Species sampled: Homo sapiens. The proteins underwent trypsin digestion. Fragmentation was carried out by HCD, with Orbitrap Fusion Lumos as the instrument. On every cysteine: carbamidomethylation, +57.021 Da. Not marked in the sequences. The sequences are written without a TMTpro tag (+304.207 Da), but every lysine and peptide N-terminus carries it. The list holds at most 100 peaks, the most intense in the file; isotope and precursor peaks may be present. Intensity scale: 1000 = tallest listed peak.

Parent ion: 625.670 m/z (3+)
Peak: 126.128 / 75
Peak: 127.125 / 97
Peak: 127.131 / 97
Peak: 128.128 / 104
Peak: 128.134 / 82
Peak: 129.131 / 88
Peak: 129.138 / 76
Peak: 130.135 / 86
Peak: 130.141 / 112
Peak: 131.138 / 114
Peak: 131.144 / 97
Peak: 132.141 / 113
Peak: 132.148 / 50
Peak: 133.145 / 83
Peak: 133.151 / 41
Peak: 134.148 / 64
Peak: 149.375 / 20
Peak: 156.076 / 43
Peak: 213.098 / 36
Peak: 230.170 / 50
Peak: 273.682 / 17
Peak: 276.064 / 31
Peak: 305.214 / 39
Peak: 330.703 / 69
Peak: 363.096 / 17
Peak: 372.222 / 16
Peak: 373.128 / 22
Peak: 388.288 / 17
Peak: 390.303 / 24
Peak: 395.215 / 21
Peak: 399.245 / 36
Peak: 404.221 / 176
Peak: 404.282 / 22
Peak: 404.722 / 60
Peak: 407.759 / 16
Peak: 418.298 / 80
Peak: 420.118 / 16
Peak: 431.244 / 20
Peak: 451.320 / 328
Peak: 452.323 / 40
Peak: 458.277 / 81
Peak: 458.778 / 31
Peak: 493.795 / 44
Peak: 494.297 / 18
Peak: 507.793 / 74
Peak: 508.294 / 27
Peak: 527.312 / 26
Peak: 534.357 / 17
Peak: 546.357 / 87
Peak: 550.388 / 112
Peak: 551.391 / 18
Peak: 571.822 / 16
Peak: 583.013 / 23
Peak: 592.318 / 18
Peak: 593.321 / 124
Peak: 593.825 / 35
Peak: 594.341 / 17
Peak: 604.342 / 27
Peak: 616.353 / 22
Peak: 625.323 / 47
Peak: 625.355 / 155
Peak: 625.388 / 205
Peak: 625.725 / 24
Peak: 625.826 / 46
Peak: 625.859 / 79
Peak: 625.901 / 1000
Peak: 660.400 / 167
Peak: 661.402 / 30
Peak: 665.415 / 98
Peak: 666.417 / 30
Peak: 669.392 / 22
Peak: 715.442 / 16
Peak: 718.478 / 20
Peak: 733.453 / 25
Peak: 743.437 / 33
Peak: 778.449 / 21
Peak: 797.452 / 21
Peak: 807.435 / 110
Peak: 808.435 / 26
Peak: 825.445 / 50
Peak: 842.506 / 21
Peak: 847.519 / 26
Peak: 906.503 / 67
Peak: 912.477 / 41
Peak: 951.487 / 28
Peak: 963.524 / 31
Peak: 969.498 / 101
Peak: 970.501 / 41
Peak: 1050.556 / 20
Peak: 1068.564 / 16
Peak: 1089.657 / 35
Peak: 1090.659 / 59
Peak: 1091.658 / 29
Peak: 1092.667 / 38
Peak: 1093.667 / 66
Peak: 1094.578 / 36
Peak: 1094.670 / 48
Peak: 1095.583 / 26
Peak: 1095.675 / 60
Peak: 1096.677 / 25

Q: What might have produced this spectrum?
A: IQNM(+15.99)VGSCDVK, almost certain

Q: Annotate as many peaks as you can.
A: 451.320 = y1 | 404.221 = y4-H2O^2 | 660.400 = b3 | 131.138 = reporter ion | 132.141 = reporter ion | 130.141 = reporter ion | 550.388 = y2 | 807.435 = b4 | 128.128 = reporter ion | 969.498 = y6 | 665.415 = y3 | 127.125 = reporter ion | 131.144 = reporter ion | 127.131 = reporter ion | 129.131 = reporter ion | 546.357 = b2 | 130.135 = reporter ion | 133.145 = reporter ion | 128.134 = reporter ion | 418.298 = b1 | 129.138 = reporter ion | 126.128 = reporter ion | 906.503 = b5 | 134.148 = reporter ion | 404.722 = y4-H2O^2 iso1 | 825.445 = y4 | 132.148 = reporter ion | 133.151 = reporter ion | 970.501 = y6 iso1 | 912.477 = y5 | 452.323 = y1 iso1 | 305.214 = cleaved tag | 743.437 = b4-CH4SO | 276.064 = int. CD | 963.524 = b6 | 661.402 = b3 iso1 | 666.417 = y3 iso1 | 951.487 = y6-H2O | 808.435 = b4 iso1 | 390.303 = a1 | 842.506 = b5-CH4SO | 1050.556 = b7 | 551.391 = y2 iso1 | 363.096 = int. SCD | 420.118 = int. GSCD | 1068.564 = y7

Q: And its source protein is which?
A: TATA-box-binding protein (TBP, P20226), residues 255 to 265.

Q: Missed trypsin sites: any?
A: There are none.